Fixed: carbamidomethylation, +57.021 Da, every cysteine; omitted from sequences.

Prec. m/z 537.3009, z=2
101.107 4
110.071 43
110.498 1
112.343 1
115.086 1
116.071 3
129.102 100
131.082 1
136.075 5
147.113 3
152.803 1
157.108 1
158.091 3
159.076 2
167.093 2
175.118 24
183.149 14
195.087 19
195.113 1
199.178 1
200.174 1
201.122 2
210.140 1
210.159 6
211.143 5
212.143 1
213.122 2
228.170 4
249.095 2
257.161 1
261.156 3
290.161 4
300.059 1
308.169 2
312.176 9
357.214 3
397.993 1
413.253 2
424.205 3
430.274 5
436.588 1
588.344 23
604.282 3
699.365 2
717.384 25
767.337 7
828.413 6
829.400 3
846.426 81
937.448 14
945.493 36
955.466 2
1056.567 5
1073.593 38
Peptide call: KVEEGTGVVR
Conf.: almost certain, 99%
Mods: none
Mass error: -0.4 ppm
Share of listed intensity explained: 51%
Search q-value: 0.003
Precursor neutral mass: 1072.587 Da
Residues whose order the peaks leave open: G5-T6, G7-V9
Ion assignments: a1 (101.11), int. GT-CO (131.08), y1-H2O (157.11), y1-NH3 (158.09), int. GT (159.08), y1 (175.12), a2 (200.17), b2-H2O (210.16), b2-NH3 (211.14), b2 (228.17), y2-NH3 (257.16), b3 (357.21), y4 (430.27), y6 (588.34), y7 (717.38), y8-H2O (828.41), y8-NH3 (829.40), y8 (846.43), y9 (945.49), precursor (1073.59)

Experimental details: Enzymatic digestion was performed using trypsin. Spectra from Q Exactive. Peaks come from MaxQuant's processed lists, in which most multiply charged fragments are given as 1+.